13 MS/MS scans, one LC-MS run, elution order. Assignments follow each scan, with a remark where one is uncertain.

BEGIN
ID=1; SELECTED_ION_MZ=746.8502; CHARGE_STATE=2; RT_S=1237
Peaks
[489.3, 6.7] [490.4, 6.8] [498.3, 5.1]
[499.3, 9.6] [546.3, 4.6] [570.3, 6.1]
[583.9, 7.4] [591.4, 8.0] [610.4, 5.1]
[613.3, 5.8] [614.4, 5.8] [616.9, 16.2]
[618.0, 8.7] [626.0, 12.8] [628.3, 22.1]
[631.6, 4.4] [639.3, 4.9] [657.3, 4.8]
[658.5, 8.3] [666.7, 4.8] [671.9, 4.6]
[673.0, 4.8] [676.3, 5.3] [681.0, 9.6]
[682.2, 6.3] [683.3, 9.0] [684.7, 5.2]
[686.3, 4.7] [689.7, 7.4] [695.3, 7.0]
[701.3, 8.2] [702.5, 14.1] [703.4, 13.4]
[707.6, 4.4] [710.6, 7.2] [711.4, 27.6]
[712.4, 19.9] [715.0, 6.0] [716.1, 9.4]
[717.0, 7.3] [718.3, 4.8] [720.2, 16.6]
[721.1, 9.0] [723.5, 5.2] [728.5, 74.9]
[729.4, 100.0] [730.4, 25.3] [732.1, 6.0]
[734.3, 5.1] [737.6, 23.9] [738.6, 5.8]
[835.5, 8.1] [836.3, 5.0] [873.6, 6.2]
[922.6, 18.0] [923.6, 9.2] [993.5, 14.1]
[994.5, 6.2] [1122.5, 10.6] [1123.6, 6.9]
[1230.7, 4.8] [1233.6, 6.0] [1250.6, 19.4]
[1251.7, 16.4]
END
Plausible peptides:
1) IQQEASDETEVSR as its M+1 isotope, probability 99%
Explained peaks:
- y4, 490.4
- b4, 499.3
- b5, 570.3
- y5, 591.4
- y11-H2O 2+, 616.9
- y11 2+, 626.0
- b6-H2O, 639.3
- b6, 657.3
- y12-H2O 2+, 681.0
- prec-H2O 2+, 737.6
- y7, 835.5
- y8, 922.6
- y8 isotope, 923.6
- y9, 993.5
- y9 isotope, 994.5
- y10, 1122.5
- y10 isotope, 1123.6
- b11, 1230.7
- y11-NH3, 1233.6
- y11, 1250.6
- y11 isotope, 1251.7

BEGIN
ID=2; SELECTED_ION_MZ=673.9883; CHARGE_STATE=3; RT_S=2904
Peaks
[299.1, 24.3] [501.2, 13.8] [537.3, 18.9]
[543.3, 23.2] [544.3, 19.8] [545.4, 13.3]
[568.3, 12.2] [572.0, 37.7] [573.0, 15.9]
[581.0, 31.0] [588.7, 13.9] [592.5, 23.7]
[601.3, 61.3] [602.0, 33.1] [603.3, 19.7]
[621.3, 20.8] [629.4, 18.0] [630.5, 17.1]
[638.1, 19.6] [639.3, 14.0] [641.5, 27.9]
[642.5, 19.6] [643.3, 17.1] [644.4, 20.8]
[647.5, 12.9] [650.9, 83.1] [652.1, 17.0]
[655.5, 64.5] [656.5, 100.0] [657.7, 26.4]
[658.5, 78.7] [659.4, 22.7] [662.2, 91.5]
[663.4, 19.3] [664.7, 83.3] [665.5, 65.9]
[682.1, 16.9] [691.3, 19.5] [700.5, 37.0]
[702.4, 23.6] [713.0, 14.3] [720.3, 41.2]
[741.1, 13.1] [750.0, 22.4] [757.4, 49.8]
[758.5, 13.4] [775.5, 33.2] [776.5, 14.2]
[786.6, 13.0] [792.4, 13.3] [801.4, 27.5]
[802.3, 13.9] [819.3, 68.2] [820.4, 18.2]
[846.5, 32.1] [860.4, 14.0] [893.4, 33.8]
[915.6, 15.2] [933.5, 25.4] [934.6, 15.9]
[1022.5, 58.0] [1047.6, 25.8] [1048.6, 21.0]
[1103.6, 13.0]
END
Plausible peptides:
1) EGGDYVVVGN[Deamidated]GSQVDPVAEK, probability 80%
Explained peaks:
- y5, 543.3
- b12 2+, 568.3
- y12 2+, 601.3
- b6-H2O, 603.3
- b6, 621.3
- y13 2+, 650.9
- y6, 658.5
- y6 isotope, 659.4
- b14 2+, 682.1
- y14 2+, 700.5
- b7-H2O, 702.4
- b7, 720.3
- y15 2+, 750.0
- y7, 757.4
- y7 isotope, 758.5
- b8-H2O, 801.4
- b8-H2O isotope, 802.3
- b8, 819.3
- b8 isotope, 820.4

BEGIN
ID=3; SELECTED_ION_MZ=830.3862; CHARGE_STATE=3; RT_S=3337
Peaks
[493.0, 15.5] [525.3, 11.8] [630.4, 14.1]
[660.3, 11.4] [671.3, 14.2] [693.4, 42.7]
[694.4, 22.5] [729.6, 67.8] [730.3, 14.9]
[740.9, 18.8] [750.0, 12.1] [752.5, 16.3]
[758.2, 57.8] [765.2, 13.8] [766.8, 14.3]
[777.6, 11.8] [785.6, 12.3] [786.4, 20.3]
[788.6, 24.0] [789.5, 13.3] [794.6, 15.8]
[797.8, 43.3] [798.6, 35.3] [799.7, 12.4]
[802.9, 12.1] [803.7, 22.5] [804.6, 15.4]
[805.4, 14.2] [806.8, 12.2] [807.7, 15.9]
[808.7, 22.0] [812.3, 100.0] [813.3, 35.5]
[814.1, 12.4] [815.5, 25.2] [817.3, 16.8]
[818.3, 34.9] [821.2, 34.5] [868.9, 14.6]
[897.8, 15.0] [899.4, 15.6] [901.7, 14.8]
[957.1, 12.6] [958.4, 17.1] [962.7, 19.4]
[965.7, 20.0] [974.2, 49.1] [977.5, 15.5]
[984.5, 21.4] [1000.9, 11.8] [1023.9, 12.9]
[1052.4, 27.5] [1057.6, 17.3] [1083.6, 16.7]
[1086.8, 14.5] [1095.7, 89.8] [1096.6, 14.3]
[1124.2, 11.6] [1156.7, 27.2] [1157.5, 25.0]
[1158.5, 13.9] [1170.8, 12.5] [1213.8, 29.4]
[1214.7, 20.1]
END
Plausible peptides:
1) NALSGVGAQYESEVVYQNM[Oxidation]QER as its M+1 isotope, probability 85%
Explained peaks:
- b6-NH3, 525.3
- y5, 693.4
- y5 isotope, 694.4
- y6, 821.2
- y16 2+, 974.2
- y7, 984.5
- y17 2+, 1023.9
- y18 2+, 1052.4
- y8, 1083.6
- y19 2+, 1095.7

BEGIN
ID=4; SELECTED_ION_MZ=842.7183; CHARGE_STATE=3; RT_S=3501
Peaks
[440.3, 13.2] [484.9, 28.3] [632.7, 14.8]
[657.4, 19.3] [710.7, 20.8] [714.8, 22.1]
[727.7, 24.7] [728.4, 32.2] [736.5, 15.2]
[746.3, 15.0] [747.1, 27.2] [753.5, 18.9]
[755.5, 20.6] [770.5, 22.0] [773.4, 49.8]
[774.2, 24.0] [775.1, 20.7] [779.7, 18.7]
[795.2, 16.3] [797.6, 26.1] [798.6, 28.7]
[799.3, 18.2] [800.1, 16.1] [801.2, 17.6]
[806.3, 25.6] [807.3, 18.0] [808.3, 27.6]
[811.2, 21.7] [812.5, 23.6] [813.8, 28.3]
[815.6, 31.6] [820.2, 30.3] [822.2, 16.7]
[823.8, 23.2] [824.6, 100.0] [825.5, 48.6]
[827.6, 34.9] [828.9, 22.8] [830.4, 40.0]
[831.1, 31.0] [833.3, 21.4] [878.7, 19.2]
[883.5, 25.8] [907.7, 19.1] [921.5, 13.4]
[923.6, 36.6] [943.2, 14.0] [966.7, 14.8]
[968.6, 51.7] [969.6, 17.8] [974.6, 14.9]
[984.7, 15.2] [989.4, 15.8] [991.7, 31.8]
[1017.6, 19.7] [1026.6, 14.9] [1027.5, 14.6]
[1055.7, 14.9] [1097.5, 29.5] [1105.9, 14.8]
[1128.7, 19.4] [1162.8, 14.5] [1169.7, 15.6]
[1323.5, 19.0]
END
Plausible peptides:
1) VGIPGEDAGDDAPEFSPDVNPEAAR as its M+1 isotope, probability 80%
Explained peaks:
- y9 2+, 484.9
- y6, 657.4
- y13 2+, 714.8
- b16-H2O 2+, 770.5
- b16 2+, 779.7
- y15 2+, 808.3
- b17 2+, 827.6
- y9, 968.6
- y9 isotope, 969.6
- b20 2+, 991.7
- b11, 1026.6
- y10, 1055.7
- b12, 1097.5
- y22 2+, 1128.7
- b14, 1323.5

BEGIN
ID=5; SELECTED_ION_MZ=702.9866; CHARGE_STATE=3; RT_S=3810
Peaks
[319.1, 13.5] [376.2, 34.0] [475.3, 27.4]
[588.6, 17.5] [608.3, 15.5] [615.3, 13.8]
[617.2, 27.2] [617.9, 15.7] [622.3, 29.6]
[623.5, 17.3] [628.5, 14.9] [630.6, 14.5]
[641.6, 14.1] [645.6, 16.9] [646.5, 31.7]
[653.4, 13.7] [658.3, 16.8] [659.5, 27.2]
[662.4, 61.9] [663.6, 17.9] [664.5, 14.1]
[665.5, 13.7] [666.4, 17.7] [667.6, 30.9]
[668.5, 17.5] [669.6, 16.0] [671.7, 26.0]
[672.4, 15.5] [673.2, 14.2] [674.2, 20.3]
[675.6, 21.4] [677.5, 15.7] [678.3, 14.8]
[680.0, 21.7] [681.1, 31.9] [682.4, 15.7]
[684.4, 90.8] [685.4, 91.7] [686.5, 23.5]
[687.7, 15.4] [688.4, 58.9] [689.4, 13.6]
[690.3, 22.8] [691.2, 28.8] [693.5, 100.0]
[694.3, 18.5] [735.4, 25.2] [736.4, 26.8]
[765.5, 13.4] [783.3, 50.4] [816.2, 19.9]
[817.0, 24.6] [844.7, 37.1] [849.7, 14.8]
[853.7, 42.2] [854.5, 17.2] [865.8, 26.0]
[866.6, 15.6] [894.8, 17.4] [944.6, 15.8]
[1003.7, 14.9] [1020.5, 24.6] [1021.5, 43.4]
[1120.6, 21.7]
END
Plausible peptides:
1) EAEAPDGLPTDADAMFVGGSR as its M+1 isotope, probability 90%
Explained peaks:
- y3, 319.1
- y4, 376.2
- y5, 475.3
- y6, 622.3
- y13 2+, 662.4
- b14 2+, 677.5
- b8, 783.3
- y17 2+, 853.7
- b17 2+, 865.8

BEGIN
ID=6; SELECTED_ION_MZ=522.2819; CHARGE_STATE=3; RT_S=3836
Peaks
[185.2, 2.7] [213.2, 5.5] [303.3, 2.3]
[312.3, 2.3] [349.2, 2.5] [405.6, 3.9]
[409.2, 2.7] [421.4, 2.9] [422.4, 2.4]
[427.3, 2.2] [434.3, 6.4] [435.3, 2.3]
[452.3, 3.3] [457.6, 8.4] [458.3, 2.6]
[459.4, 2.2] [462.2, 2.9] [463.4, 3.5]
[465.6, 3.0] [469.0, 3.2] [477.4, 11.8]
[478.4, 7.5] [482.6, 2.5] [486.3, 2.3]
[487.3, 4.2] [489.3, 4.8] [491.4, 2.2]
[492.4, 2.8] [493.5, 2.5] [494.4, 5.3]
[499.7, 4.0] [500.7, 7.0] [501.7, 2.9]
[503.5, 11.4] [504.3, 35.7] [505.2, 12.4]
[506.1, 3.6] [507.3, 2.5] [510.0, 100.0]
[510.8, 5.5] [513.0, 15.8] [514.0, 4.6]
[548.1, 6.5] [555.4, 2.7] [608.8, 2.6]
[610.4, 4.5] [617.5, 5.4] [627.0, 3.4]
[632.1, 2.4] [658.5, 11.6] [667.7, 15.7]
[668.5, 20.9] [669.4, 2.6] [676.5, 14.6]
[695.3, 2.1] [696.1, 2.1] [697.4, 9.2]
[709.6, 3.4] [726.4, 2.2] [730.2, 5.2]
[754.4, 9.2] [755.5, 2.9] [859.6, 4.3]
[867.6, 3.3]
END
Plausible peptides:
1) VLVLDDVLSTGGTM[Oxidation]K as its M+1 isotope, probability 99%
Explained peaks:
- a2, 185.2
- b2, 213.2
- b3, 312.3
- y4, 452.3
- y10 2+, 513.0
- y6, 610.4
- y13-H2O 2+ or y13-NH3 2+, 667.7
- y13 2+, 676.5
- y7, 697.4
- b7, 754.4
- b7 isotope, 755.5
- b8, 867.6

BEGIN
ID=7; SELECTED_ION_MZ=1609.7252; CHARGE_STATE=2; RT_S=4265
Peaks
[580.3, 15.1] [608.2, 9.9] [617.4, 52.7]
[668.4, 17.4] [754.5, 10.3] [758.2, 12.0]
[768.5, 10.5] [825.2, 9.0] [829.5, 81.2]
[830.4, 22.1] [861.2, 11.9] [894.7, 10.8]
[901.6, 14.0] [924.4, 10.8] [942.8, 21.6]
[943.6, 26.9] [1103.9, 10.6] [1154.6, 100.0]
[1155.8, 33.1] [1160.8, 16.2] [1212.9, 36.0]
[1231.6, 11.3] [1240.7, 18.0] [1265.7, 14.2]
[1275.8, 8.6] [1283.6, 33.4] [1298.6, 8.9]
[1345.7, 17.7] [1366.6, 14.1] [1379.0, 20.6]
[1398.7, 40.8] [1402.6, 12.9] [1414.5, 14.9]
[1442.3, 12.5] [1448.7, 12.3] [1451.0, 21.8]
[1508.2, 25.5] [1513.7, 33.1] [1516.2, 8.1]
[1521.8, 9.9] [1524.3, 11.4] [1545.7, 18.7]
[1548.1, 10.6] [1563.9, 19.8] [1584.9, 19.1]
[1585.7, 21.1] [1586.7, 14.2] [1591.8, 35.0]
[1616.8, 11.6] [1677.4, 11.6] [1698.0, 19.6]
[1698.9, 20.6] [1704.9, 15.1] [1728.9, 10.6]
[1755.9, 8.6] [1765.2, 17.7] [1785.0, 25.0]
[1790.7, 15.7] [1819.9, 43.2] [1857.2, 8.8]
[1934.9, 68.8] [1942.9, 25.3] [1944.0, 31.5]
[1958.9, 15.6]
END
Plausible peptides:
1) LSVSVTGAEN[Deamidated]GSGDSASLADDEPDIPDPMNAGK as its M+1 isotope, probability 90%
Explained peaks:
- y6, 617.4
- y8, 829.5
- y8 isotope, 830.4
- y11, 1154.6
- b13, 1160.8
- y12-H2O, 1265.7
- b14, 1275.8
- y12, 1283.6
- b15-NH3, 1345.7
- y28 2+, 1366.6
- y13, 1398.7
- y14, 1513.7
- b18-NH3, 1616.8
- y16, 1698.0
- y16 isotope, 1698.9
- b19, 1704.9
- b20, 1819.9
- b21, 1934.9
- y19, 1942.9
- y19 isotope, 1944.0

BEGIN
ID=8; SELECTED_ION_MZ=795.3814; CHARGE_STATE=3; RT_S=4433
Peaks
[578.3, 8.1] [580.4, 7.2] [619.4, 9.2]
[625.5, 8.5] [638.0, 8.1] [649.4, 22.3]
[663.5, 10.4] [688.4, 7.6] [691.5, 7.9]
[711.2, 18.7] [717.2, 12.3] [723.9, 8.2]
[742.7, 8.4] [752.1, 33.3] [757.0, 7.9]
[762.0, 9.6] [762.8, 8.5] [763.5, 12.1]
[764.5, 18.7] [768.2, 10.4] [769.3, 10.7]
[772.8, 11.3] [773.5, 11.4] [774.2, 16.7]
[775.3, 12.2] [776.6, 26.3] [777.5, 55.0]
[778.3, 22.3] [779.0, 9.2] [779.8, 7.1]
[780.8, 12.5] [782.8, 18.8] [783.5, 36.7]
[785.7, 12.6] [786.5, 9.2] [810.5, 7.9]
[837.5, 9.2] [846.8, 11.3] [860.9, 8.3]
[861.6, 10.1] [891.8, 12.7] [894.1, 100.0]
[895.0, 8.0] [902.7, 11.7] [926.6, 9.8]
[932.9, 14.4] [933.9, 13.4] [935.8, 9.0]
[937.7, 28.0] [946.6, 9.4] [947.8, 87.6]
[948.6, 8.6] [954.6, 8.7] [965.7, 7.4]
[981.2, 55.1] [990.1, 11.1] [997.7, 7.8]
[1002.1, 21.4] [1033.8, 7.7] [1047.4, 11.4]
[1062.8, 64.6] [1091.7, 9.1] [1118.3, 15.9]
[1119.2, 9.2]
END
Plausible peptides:
1) AADGSENFSEIGANSAVAISMAAAK as its M+2 isotope, probability 80%
Explained peaks:
- y6, 578.3
- b13 2+, 625.5
- y7, 691.5
- y16 2+ or b16-H2O 2+, 752.1
- y9, 861.6
- b19-H2O 2+, 894.1
- y19 2+, 926.6
- b20 2+, 946.6
- y22 2+, 1062.8

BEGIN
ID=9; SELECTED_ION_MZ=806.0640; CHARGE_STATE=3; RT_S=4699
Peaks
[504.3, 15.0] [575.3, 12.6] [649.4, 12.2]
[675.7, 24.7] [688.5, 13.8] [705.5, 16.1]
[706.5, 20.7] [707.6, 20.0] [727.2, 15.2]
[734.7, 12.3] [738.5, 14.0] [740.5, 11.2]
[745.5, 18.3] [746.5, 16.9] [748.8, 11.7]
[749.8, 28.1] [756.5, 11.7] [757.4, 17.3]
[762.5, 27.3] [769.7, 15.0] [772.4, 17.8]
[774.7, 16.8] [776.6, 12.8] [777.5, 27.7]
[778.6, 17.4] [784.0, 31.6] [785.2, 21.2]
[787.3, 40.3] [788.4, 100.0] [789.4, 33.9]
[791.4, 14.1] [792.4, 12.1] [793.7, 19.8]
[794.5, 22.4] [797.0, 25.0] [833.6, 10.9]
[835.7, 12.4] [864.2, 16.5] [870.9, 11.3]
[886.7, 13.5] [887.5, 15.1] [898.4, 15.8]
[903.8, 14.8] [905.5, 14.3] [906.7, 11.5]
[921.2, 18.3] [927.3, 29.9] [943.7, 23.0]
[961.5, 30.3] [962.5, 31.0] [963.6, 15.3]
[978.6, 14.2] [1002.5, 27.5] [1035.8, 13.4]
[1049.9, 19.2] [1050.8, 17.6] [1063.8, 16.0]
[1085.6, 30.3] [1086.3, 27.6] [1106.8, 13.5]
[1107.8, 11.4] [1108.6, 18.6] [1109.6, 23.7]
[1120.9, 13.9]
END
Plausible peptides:
1) VQETWLDEIEAVDVDDQLAAR as its M+1 isotope, probability 85%
Explained peaks:
- b6, 757.4
- y14 2+, 772.4
- y7, 788.4
- y7 isotope, 789.4
- y16 2+, 886.7
- y8, 887.5
- y9, 1002.5
- b19 2+, 1085.6

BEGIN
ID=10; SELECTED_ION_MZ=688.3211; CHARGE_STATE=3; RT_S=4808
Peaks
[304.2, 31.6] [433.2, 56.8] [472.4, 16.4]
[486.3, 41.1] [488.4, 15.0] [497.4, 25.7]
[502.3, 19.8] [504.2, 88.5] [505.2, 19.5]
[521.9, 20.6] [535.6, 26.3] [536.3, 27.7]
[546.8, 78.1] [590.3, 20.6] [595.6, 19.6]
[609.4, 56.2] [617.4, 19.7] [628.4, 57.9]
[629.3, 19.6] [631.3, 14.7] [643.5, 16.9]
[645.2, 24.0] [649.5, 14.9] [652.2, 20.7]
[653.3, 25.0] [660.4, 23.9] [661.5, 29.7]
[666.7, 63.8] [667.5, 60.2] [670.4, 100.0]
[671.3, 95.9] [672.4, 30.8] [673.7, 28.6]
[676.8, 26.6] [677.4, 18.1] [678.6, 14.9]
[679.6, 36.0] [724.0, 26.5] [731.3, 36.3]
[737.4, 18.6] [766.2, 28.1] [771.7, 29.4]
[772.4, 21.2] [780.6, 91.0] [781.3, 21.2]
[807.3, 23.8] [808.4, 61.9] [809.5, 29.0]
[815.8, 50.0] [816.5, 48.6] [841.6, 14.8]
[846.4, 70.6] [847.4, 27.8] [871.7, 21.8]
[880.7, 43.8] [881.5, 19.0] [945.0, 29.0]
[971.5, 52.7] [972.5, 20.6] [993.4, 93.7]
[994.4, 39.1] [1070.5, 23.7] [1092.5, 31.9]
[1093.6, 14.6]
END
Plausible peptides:
1) GK[Methyl]GGFEFAYVM[Oxidation]DNLAEER, probability 45%
2) GKGGFE[Methyl]FAYVM[Oxidation]DNLAEER, probability 40%
Explained peaks, assuming the first:
- y2, 304.2
- y3, 433.2
- b9 2+, 486.3
- y8 2+, 497.4
- y4, 504.2
- y4 isotope, 505.2
- b10 2+, 536.3
- y9 2+, 546.8
- b6, 590.3
- b11 2+, 609.4
- y5, 617.4
- y10 2+, 628.4
- b12 2+, 666.7
- b13 2+, 724.0
- y6, 731.3
- b7 or y12 2+, 737.4
- b14 2+, 780.6
- b8, 808.4
- b8 isotope, 809.5
- b15 2+, 815.8
- y7, 846.4
- y7 isotope, 847.4
- b16 2+, 880.7
- b17 2+, 945.0
- b9, 971.5
- b9 isotope, 972.5
- y8, 993.4
- y8 isotope, 994.4
- b10, 1070.5
- y9, 1092.5
- y9 isotope, 1093.6

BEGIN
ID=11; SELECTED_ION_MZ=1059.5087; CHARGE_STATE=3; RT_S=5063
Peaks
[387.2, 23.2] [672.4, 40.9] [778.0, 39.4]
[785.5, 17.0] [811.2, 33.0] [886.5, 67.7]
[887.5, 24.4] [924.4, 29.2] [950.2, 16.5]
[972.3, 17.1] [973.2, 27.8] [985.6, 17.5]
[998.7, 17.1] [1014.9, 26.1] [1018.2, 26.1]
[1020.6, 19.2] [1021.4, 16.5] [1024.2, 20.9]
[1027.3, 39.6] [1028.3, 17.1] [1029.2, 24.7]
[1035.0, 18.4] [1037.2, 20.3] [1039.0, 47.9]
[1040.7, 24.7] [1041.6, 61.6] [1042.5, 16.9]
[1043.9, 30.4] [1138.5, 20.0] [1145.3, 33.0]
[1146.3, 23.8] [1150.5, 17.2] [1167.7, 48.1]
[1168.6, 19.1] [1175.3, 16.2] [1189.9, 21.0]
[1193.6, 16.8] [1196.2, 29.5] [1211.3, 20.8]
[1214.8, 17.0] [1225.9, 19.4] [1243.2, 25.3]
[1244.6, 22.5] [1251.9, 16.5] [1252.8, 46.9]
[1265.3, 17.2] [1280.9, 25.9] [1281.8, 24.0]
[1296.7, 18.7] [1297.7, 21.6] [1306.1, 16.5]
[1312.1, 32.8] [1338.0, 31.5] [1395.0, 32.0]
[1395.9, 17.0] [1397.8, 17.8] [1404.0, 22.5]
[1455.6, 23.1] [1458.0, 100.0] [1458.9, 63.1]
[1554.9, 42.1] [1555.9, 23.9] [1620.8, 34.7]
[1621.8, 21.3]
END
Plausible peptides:
1) LM[Oxidation]PSDIRDWFEDVPDEDLVTLGIDPDR as its M+2 isotope, probability 85%
Explained peaks:
- y3, 387.2
- y6, 672.4
- y14 2+, 778.0
- y7, 785.5
- b13 2+, 811.2
- y8, 886.5
- y8 isotope, 887.5
- y9, 985.6
- b17 2+, 1039.0
- b19 2+, 1145.3
- y21 2+, 1251.9
- b22 2+, 1280.9
- b24 2+, 1395.0
- y25 2+, 1458.0
- y14, 1554.9
- y14 isotope, 1555.9
- b13, 1620.8
- b13 isotope, 1621.8

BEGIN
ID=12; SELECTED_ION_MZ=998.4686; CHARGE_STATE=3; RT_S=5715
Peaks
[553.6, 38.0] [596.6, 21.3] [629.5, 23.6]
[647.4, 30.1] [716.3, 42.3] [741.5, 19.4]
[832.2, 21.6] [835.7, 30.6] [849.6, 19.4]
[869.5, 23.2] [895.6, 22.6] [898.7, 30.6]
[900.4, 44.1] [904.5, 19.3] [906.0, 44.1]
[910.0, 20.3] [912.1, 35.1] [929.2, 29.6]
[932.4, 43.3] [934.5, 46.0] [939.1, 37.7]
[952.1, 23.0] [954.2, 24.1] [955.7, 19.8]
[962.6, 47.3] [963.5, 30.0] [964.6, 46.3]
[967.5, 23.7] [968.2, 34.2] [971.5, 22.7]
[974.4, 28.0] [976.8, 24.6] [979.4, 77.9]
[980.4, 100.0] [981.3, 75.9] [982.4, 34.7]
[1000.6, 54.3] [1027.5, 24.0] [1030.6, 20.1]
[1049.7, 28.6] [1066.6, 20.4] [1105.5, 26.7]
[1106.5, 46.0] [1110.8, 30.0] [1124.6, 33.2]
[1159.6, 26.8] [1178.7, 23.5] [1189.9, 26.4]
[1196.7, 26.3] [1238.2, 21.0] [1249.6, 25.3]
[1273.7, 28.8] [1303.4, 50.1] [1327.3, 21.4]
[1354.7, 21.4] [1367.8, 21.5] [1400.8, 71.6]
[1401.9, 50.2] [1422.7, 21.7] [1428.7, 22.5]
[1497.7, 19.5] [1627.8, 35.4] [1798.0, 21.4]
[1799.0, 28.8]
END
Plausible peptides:
1) IEQ[Deamidated]GDDVEIVDDVAEAVESGQEEFTIR, probability 25%
2) IEQGDDVEIVDDVAEAVESGQEEFTIR as its M+1 isotope, probability 10%
Explained peaks, assuming the first:
- b14-H2O 2+ or b7-NH3, 741.5
- b17 2+, 900.4
- y7-H2O, 904.5
- b18-H2O 2+, 955.7
- b18 2+, 964.6
- y8, 979.4
- b9, 1000.6
- b20-H2O 2+, 1027.5
- y9, 1066.6
- b11-H2O, 1196.7
- b24 2+, 1303.4
- b13, 1428.7
- b17, 1799.0

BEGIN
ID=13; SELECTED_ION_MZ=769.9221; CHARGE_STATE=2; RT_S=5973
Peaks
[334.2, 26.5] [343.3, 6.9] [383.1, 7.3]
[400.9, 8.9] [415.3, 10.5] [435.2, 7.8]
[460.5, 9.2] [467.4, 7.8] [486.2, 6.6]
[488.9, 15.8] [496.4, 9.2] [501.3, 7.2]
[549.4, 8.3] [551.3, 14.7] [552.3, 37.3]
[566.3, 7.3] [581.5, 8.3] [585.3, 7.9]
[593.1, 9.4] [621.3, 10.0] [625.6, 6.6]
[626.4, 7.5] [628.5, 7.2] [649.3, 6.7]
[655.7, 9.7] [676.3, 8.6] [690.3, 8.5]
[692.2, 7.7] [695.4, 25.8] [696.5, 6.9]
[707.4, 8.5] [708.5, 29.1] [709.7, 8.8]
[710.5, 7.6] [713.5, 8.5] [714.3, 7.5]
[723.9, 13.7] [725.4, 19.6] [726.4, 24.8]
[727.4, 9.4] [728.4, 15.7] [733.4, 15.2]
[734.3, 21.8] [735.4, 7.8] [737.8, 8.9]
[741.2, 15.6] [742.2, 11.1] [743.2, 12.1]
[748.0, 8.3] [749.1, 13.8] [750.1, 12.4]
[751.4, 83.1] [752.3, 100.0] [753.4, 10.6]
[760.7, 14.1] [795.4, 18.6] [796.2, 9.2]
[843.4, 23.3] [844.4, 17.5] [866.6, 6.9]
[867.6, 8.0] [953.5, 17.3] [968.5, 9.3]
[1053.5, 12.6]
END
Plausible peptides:
1) SSVVLVSASGDTFIR as its M+1 isotope, probability 65%
Explained peaks:
- y3, 435.2
- b5, 486.2
- b6, 585.3
- y6, 708.5
- y6 isotope, 709.7
- b8-H2O, 725.4
- prec-H2O 2+, 760.7
- y7, 795.4
- y8, 866.6
- y9, 953.5

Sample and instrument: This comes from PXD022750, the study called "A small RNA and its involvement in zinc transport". The biological source of the sample is Haloferax volcanii. Cells lysed by sonication; cytosolic and membrane fractions separated by ultracentrifugation; 20 µg protein by 1D SDS-PAGE, 10 gel slices, in-gel trypsin digestion; C18 nano-LC (EASY-nLC II), 86 min gradient, LTQ Orbitrap Velos Pro, label-free. Recorded for this sample: strain: H66; genotype: wild type; material: cells; extract: cytosolic fraction; medium: Hv-Ca medium with uracil; time: exponential phase (OD650 0.6-0.74). Protease for the digest: trypsin. Instrument: LTQ Orbitrap Velos; fragmentation: CID. Fragment tolerance: 0.5 m/z.